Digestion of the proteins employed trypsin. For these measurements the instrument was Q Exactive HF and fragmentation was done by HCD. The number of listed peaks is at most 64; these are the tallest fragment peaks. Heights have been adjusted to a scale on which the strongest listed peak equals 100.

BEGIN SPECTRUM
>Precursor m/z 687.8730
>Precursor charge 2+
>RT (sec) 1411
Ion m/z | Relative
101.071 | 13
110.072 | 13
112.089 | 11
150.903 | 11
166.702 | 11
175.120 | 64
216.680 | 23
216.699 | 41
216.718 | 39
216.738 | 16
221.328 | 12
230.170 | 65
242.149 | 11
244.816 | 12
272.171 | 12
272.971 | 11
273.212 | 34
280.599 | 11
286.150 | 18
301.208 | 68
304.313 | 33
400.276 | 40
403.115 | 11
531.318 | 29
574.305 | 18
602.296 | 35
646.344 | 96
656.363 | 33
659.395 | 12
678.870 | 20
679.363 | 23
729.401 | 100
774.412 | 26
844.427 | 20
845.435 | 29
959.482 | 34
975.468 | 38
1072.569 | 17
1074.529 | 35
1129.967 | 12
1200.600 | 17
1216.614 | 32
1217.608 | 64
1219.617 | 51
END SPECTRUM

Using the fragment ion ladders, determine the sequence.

Precursor (2+) at m/z 687.8730: neutral mass 1373.731 Da.

y ladder as read from the C-terminus, with water plus a proton (19.018) as the base:
y1 175.120: +156.102 = R
y(n) 729.401: +554.281 = residues left unassigned
y(n) 844.427: +115.026 = D
y(n) 975.468: +131.041 = M
y(n) 1074.529: +99.061 = V
Gap from the last y ion to MH+: 300.21 = A with the terminal +229.16

Series: b; read from: N-terminus; start: a proton (1.007):
b1 301.208: +300.201 = A with the terminal +229.16
b2 400.276: +99.068 = V
b3 531.318: +131.042 = M
b4 646.344: +115.026 = D
b5 774.412: +128.068 = Q
b6 845.435: +71.023 = A
b7 959.482: +114.047 = N
b8 1072.569: +113.087 = L/I
What is left from the last b ion to MH+ less water: 284.16 = perhaps Q + R (order unknown)

The complement of y 175.120 lies 128.06 from b 1072.569: Q

The peptide assignment is [TMT6plex]-AVMDQANLQR, for which the calculated mass is 1373.729 Da. The mass differences alone cannot distinguish L from I.

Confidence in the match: almost certain, 99%
Matched peaks: immonium Q (101.071), y1 (175.120), whole tag (230.170), internal LQ (242.149), a1 (273.212), y2-17 (286.150), b1 (301.208), b2 (400.276), b3 (531.318), b4 (646.344), parent-18(2+) (678.870), parent-17(2+) (679.363), y6 (729.401), b5 (774.412), y7 (844.427), b6 (845.435), b7 (959.482), y8 (975.468), b8 (1072.569), y9 (1074.529)